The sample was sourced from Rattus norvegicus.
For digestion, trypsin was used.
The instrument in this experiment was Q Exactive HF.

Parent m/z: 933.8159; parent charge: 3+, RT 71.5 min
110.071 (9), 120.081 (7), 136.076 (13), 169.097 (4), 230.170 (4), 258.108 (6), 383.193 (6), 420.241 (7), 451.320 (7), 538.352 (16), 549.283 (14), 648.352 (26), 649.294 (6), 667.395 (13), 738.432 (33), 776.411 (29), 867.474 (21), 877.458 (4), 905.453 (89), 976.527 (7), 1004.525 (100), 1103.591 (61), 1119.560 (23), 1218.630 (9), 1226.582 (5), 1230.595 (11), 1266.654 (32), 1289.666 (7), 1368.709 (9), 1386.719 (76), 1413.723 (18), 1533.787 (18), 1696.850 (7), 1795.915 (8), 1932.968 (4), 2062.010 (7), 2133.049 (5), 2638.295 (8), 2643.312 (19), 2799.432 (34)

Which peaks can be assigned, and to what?
451.320 [y1], 538.352 [y2], 667.395 [y3], 738.432 [y4], 867.474 [y5], 1119.560 [y7], 1218.630 [y8], 1289.666 [y9], 1386.719 [y10], 1533.787 [y11], 1696.850 [y12], 420.241 [b1], 549.283 [b2], 648.352 [b3], 776.411 [b4], 905.453 [b5], 1004.525 [b6], 1103.591 [b7], 1266.654 [b8], 1413.723 [b9], 1795.915 [b13], 1932.968 [b14], 2062.010 [b15], 2133.049 [b16], 1368.709 [y10-H2O], 877.458 [a5], 976.527 [a6], 2799.432 [prec], 169.097 [int(PA)], 258.108 [int(QE)], 383.193 [int(PAVD)], 649.294 [int(PAVDHE)], 110.071 [H immonium], 120.081 [F immonium], 136.076 [Y immonium]

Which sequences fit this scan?
(+304.21)-DEVQEVVYFPAVDHEAESK(+304.21) [99%]

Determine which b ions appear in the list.
b1, b2, b3, b4, b5, b6, b7, b8, b9, b13, b14, b15 and b16.